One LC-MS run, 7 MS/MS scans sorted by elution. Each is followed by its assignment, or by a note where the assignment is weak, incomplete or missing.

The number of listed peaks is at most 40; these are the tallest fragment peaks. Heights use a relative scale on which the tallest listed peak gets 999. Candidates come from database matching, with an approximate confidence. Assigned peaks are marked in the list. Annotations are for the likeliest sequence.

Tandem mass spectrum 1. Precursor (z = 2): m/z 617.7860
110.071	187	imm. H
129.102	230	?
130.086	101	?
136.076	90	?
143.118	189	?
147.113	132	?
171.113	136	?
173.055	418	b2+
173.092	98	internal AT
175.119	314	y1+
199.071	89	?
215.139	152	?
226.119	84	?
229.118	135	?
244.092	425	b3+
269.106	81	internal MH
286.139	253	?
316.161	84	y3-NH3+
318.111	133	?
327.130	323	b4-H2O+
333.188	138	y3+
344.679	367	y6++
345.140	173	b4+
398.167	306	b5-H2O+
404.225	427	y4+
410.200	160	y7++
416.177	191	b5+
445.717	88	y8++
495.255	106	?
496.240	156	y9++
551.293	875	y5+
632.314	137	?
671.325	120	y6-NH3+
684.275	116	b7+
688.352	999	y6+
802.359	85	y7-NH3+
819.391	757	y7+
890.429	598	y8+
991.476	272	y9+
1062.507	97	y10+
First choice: DGATAMHFAASR
Reliability: confident, 99%
Formula: C51H79N17O17S
Cleavages seen: 9 of 11
Source protein: Espin (ESPN, B1AK53)
Order not shown by the fragments: D1-G2, A10-S11

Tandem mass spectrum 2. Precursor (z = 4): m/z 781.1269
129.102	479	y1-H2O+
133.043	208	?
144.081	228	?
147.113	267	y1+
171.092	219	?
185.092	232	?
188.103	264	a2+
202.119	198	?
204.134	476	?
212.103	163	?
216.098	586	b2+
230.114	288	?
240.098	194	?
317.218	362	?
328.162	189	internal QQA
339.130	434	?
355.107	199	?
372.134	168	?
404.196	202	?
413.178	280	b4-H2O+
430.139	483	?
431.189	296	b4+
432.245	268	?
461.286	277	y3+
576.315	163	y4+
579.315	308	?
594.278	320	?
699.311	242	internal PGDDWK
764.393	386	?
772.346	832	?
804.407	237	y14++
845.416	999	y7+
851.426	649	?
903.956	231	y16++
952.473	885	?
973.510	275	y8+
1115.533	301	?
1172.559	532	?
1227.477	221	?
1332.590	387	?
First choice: NTNTINN(deam)GTQQQAQSMTTTIKPGDDWKK
Reliability: possible, 60%
Close rivals: NTNTIN(deam)NGTQQQAQSMTTTIKPGDDWKK (unlikely, 10%); NTNTINNGTQ(deam)QQAQSMTTTIKPGDDWKK (unlikely, 5%); NTNTINNGTQQ(deam)QAQSMTTTIKPGDDWKK (unlikely, 5%); anything else (unlikely, 20%)
These differ only in where the modification sits.
Source protein: Probable ATP-dependent RNA helicase DDX6 (DDX6, P26196)

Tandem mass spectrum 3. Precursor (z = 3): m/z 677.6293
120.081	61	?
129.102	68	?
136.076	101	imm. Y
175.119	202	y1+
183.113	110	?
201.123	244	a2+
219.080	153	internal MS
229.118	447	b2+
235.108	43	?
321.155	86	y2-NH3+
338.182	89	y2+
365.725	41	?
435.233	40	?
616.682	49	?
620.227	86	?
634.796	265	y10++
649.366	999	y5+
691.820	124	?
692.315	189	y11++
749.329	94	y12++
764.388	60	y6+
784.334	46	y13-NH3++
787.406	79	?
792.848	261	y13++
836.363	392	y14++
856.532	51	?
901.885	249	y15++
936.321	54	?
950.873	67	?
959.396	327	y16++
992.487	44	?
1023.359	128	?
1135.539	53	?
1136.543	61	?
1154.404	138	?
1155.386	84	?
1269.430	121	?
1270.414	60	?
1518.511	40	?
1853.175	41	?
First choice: IDMSSNN(deam)GC(cam)MRDPTLYR
Reliability: likely, 70%
Close rivals: IDMSSN(deam)NGC(cam)MRDPTLYR (unlikely, 30%)
These differ only in where the modification sits.
Source protein: Bifunctional glutamate/proline--tRNA ligase (EPRS1, P07814)

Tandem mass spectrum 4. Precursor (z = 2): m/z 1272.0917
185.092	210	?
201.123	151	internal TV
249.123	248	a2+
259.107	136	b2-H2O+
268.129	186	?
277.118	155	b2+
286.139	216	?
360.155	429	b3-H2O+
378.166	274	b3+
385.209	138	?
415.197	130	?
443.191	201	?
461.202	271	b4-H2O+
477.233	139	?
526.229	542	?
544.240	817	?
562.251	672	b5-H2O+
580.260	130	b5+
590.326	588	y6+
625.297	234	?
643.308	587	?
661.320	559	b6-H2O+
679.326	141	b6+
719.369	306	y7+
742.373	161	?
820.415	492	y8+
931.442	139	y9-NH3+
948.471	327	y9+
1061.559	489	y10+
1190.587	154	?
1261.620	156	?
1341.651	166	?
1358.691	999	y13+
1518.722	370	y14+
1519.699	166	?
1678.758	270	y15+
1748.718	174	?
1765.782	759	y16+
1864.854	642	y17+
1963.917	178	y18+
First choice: EFTTTVVSC(cam)C(cam)PAELQTEGSNGKK
Reliability: confident, 99%
Formula: C105H171N29O40S2
Cleavages seen: 13 of 22
Source protein: Alanyl-tRNA editing protein Aarsd1 (AARSD1, Q9BTE6)
Order not shown by the fragments: E1-F2, P11-E13, G18-K23

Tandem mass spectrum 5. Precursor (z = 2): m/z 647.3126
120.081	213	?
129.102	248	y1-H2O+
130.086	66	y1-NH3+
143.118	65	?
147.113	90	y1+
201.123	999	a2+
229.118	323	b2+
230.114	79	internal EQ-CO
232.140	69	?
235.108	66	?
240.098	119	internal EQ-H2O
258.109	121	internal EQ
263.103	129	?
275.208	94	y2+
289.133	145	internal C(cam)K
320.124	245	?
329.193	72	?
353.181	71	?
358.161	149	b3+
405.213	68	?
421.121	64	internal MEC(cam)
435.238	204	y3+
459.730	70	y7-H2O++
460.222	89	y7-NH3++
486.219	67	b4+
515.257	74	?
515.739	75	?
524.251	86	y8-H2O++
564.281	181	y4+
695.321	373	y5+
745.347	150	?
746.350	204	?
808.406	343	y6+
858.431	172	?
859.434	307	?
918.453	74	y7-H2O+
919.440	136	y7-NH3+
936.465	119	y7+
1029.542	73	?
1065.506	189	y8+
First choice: DLEQLMEC(cam)KK
Reliability: confident, 99%
Formula: C53H92N14O19S2
Cleavages seen: 8 of 9
Source protein: Intraflagellar transport protein 81 homolog (IFT81, Q8WYA0)
Order not shown by the fragments: D1-L2

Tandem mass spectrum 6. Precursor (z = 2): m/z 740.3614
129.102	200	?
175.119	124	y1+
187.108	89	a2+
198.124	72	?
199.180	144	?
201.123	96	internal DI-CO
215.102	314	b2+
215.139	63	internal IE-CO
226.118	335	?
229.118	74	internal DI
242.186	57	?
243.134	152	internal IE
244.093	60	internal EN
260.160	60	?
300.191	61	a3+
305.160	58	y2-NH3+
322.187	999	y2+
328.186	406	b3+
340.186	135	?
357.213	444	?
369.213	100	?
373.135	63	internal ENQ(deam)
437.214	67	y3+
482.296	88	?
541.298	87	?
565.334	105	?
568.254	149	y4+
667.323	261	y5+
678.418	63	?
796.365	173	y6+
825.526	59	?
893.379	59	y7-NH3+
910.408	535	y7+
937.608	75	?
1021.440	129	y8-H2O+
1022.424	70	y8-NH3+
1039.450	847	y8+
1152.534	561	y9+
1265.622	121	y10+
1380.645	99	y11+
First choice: VDIIENQ(deam)VMDFR
Reliability: confident, 98%
Formula: C64H102N16O22S
Cleavages seen: 11 of 11
Source protein: Glutathione S-transferase Mu 3 (GSTM3, P21266)
Order not shown by the fragments: none

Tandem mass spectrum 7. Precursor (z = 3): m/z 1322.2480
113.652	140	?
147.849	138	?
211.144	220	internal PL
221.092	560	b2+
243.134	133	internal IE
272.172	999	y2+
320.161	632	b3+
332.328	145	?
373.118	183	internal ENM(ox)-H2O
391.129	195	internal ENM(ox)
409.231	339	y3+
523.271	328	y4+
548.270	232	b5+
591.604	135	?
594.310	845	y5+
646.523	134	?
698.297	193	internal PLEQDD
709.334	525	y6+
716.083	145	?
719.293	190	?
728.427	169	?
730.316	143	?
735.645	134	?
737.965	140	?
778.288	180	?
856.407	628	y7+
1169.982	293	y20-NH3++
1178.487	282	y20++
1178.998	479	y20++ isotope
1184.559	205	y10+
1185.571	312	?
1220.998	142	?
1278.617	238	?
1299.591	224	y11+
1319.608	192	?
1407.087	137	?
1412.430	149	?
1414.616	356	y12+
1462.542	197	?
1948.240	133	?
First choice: YGVLDTNIENM(ox)ELTPLEQDDEDDDNTLFDANHPR
Reliability: probable, 90%
Formula: C166H250N44O67S
Cleavages seen: 13 of 33
Source protein: Membrane protein FAM174A (FAM174A, Q8TBP5)
Order not shown by the fragments: Y1-G2, L4-D5, T6-T14, P15-D22, N25-L27, P33-R34

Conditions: The sample under study is from Homo sapiens. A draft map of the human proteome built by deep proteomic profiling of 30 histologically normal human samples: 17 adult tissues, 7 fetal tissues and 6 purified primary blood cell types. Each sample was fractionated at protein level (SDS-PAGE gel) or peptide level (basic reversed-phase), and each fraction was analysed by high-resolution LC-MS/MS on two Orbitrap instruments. Sample details: clinical group: histologically normal; time: adult; material: testis; extract: basic reversed-phase peptide fractionation; method: basic reversed-phase fractionation, LTQ Orbitrap Elite; fraction: 04. The protein sample was treated with trypsin for digestion. Fragmentation by HCD.